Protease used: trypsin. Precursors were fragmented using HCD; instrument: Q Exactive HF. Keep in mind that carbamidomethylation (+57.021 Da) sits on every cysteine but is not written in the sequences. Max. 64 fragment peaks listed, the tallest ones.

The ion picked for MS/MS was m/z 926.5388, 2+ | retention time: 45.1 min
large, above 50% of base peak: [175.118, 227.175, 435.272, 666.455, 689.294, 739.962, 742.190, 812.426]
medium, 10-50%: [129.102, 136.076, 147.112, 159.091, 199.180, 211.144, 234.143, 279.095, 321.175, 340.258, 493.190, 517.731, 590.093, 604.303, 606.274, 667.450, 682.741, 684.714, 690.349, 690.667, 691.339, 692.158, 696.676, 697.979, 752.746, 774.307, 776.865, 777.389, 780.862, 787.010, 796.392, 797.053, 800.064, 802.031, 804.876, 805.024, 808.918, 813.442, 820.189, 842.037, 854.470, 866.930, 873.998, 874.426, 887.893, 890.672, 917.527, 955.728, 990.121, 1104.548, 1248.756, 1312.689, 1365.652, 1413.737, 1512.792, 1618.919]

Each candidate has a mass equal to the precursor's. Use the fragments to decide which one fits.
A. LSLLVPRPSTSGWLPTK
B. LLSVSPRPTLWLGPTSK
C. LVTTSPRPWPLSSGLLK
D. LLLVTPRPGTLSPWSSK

Final answer: D, LLLVTPRPGTLSPWSSK.

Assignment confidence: secure
Fragment matches: 147.112 = y1 +K, 234.143 = y2 +S, 321.175 = y3 +S, 604.303 = y5 +PW, 691.339 = y6 +S, 1312.689 = y12, 1413.737 = y13 +T, 1512.792 = y14 +V, 813.442 = y15++ +L, 227.175 = b2 +LL, 340.258 = b3 +L, 1248.756 = b12, 1618.919 = b15 +PWS, 129.102 = y1-H2O, 199.180 = a2, 917.527 = precursor-H2O++, 159.091 = W immonium